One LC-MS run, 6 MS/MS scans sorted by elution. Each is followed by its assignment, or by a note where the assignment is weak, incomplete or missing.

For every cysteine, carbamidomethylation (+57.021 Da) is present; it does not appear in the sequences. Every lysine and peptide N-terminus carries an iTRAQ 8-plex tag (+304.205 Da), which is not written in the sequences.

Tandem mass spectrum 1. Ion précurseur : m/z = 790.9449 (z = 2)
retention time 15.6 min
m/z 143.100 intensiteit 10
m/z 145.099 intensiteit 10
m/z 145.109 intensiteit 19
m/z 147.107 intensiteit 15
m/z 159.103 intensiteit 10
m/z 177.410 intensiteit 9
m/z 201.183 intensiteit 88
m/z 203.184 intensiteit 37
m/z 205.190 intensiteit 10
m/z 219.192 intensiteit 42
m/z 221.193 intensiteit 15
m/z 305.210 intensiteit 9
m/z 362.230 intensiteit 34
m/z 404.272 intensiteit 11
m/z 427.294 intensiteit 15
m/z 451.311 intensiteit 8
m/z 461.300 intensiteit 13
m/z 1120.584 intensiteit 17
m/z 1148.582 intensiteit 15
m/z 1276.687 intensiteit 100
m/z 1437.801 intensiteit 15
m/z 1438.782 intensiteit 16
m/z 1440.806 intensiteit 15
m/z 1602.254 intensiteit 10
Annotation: none
Interpretation: no confident match
Neutral mass: 1579.875 Da

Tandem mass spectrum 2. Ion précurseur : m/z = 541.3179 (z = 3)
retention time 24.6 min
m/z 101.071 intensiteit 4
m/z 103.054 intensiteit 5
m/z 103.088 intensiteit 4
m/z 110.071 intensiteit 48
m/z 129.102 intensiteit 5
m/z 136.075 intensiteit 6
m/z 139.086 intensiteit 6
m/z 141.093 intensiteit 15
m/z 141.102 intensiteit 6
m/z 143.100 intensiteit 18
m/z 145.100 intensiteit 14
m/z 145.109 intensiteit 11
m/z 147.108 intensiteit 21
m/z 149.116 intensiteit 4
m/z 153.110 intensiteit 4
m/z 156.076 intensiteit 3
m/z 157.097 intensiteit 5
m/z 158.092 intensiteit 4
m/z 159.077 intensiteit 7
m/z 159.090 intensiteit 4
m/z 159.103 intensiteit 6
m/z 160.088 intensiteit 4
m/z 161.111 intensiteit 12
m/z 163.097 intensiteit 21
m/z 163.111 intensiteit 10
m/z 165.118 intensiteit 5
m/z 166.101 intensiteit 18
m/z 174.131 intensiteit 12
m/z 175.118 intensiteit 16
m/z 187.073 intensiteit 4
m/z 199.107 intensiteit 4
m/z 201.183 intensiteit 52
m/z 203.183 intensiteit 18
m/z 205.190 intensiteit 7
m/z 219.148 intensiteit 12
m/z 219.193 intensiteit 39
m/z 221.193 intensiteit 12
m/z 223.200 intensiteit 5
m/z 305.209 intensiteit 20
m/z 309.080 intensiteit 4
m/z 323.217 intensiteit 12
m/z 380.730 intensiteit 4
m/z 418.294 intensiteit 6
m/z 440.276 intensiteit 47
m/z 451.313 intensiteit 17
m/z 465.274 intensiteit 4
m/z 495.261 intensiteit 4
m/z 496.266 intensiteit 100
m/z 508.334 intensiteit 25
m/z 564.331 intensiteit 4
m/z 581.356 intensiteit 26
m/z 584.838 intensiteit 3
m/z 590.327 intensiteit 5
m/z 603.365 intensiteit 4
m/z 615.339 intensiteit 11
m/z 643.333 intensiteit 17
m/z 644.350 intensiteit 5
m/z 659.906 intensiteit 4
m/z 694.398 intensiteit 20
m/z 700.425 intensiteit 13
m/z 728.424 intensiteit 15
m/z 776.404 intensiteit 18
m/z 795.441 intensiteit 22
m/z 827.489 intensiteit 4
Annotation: y1 +K = 451.313, y2 +G = 508.334, y4 +GE = 694.398, y5 +T = 795.441, b1 +I = 418.294, b2 +Y = 581.356, b3 +F = 728.424, b4 +V = 827.489, a3 = 700.425, immonium Y = 136.075, intact tag = 305.209
Interpretation: IYFVTGEGK
How sure: very likely, 90%
Chemical formula: C62[13C]14H120N16[15N]2O20
Share of listed intensity explained: 20%
Neutral mass: 1620.932 Da

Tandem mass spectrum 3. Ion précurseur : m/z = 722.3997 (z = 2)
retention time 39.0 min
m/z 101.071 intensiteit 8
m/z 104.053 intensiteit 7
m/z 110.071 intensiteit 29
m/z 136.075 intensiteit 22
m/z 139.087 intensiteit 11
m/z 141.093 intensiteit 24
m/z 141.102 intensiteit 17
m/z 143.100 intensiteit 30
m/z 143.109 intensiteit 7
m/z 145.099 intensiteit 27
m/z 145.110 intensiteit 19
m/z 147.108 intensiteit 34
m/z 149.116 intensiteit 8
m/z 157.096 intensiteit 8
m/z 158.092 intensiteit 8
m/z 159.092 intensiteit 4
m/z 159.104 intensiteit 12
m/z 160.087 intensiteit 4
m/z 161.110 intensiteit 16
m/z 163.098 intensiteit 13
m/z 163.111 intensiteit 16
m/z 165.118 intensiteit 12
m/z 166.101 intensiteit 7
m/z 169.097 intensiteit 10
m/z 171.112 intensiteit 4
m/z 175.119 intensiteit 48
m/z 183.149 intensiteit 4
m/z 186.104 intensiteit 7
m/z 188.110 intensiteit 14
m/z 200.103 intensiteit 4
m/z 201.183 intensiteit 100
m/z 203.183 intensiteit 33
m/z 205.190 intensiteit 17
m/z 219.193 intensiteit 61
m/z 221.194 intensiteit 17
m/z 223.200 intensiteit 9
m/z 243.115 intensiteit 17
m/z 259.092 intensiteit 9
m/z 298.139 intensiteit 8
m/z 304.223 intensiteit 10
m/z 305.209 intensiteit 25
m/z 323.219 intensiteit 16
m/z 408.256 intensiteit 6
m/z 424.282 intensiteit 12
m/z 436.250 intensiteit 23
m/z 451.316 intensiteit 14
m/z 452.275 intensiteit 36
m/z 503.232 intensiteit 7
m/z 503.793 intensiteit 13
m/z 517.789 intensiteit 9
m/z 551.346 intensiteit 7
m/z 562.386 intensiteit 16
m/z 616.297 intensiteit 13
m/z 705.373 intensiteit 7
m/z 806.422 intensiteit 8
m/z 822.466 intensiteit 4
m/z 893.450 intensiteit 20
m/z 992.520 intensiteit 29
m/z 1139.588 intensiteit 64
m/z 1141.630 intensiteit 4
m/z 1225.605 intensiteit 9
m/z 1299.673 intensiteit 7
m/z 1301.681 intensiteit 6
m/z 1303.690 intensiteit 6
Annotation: y1 +R = 175.119, y6 = 705.373, y7 +T = 806.422, y8 +S = 893.450, y9 +V = 992.520, b1 +F = 452.275, b2 +V = 551.346, y1-NH3 = 158.092, b5-H2O = 822.466, a1 = 424.282, immonium Q = 101.071, immonium M = 104.053
Interpretation: FVSTTMQAVR
How sure: very likely, 85%
Chemical formula: C56[13C]7H106N17[15N]O18S
Share of listed intensity explained: 18%
Neutral mass: 1442.785 Da

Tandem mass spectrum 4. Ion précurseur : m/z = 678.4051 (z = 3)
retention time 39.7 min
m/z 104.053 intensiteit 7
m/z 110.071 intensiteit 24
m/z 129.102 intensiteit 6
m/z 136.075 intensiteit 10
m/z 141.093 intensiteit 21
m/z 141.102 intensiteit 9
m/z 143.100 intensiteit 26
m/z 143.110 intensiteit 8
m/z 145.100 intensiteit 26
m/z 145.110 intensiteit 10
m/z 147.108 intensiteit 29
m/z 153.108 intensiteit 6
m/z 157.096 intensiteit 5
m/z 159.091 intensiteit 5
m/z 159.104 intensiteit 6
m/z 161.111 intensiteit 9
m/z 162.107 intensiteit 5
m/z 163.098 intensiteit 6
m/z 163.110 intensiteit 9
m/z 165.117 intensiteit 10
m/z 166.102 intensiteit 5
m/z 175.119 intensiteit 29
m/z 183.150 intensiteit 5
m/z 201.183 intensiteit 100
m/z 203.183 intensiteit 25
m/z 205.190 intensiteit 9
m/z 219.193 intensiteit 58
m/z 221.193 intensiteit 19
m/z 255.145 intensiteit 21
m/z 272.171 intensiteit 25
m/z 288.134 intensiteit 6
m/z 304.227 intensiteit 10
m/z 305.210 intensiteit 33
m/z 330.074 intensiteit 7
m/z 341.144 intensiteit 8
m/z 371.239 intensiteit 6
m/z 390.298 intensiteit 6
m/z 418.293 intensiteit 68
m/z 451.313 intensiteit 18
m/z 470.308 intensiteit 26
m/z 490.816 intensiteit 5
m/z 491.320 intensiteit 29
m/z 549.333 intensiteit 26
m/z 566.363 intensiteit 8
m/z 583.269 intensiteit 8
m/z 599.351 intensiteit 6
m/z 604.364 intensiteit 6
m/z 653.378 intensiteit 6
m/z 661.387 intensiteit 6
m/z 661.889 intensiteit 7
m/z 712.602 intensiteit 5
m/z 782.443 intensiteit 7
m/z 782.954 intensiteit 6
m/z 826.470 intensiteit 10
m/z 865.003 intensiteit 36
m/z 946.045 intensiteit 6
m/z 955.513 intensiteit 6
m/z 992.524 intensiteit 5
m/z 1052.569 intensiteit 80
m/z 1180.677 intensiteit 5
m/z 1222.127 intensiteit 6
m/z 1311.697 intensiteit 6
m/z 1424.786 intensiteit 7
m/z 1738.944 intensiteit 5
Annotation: none
Interpretation: no peptide assigned
Neutral mass: 2032.193 Da

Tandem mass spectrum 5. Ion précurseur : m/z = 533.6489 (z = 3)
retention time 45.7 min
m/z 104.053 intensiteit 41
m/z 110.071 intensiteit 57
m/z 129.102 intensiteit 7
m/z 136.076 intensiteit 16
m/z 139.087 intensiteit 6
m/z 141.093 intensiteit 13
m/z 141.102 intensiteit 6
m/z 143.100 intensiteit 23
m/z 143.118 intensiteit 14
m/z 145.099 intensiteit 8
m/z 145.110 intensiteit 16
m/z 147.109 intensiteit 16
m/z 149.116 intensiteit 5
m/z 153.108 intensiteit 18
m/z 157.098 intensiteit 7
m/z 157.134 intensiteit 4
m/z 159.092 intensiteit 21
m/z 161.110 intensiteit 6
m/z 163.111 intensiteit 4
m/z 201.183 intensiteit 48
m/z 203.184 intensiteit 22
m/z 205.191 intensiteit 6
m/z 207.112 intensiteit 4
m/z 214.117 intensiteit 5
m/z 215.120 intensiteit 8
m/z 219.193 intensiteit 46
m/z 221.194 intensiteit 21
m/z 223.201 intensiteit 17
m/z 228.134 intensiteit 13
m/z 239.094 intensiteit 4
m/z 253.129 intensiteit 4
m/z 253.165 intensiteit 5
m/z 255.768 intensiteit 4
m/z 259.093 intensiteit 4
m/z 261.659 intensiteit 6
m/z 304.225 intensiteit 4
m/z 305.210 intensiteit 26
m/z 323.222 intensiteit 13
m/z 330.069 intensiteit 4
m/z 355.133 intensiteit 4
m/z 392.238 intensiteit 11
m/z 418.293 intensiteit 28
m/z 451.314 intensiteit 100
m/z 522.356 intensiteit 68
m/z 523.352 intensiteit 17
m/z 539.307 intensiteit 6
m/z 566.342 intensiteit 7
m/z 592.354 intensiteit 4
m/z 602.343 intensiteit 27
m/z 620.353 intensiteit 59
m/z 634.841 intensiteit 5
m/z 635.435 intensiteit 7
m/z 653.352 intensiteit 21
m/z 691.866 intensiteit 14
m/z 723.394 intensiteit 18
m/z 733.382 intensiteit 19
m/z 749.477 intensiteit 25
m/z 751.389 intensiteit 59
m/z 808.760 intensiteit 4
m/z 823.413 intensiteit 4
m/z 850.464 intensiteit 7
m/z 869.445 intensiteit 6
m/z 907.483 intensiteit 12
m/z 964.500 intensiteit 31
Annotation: y1 +K = 451.314, y2 +A = 522.356, y3 +L = 635.435, y5 +GG = 749.477, b1 +L = 418.293, b3 +DS = 620.353, b4 +M = 751.389, b5 +V = 850.464, b6 +G = 907.483, b7 +G = 964.500, y2-NH3 2+ = 253.165, b3-H2O = 602.343, b4-H2O = 733.382, a3 = 592.354, a4 = 723.394, int VG-CO = 129.102, int VG = 157.098, int VGG = 214.117, int GGL = 228.134, immonium M = 104.053, intact tag = 305.210
Interpretation: LDSMVGGLAK
How sure: near certain, 98%
Chemical formula: C56[13C]14H123N17[15N]2O20S
Share of listed intensity explained: 51%
Neutral mass: 1597.925 Da

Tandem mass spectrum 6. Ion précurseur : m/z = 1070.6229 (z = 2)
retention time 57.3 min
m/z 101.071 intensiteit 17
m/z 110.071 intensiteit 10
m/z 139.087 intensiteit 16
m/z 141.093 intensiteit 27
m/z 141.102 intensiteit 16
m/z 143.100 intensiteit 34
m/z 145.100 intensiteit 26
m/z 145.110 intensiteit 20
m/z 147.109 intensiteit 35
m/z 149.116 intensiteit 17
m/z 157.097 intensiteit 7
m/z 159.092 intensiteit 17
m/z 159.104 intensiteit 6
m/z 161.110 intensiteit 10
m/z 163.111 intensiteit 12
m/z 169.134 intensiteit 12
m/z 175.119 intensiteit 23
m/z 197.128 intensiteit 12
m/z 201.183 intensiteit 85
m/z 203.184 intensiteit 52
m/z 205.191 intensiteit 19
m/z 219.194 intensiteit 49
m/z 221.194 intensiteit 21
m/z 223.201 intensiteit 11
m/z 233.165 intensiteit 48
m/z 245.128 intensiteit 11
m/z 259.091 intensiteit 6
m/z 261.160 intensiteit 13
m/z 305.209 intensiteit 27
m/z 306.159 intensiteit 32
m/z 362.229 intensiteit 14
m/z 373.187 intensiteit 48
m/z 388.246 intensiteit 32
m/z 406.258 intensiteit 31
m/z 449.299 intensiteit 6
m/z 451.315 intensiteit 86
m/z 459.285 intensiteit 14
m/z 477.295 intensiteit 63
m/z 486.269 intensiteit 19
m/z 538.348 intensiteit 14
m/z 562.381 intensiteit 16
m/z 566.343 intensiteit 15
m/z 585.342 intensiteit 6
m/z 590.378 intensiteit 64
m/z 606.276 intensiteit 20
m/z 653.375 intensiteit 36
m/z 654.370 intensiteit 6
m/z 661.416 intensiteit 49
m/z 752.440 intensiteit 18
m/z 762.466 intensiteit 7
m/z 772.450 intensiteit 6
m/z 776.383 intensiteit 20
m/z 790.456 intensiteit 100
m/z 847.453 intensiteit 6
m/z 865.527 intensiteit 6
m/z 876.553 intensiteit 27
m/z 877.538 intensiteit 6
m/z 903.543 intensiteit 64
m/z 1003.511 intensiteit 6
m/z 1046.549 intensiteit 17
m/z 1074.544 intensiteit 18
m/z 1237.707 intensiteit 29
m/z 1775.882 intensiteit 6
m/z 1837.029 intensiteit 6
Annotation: y1 +K = 451.315, y2 +D = 566.343, y3 +S = 653.375, y4 +V = 752.440, y5 +I = 865.527, y8 +PFQ = 1237.707, b1 +T = 406.258, b2 +A = 477.295, b3 +L = 590.378, b4 +A = 661.416, b5 +E = 790.456, b6 +L = 903.543, b2-H2O = 459.285, b5-H2O = 772.450, a2 = 449.299, a3 = 562.381, a5 = 762.466, int PFQ = 373.187, int LPFQ = 486.269, immonium Q = 101.071, intact tag = 305.209
Interpretation: TALAELPFQIVSDK
How sure: near certain, 99%
Chemical formula: C84[13C]14H162N22[15N]2O28
Share of listed intensity explained: 46%
Neutral mass: 2139.231 Da

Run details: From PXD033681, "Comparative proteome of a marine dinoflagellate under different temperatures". Source organism: Prorocentrum donghaiense. Sample conditions: material: cells; medium: K medium in filtered seawater (30 psu); itraq mix: 19, 22, 25 and 28 °C, two biological replicates each. Digested with trypsin. MS instrument: Q Exactive | fragmentation: HCD.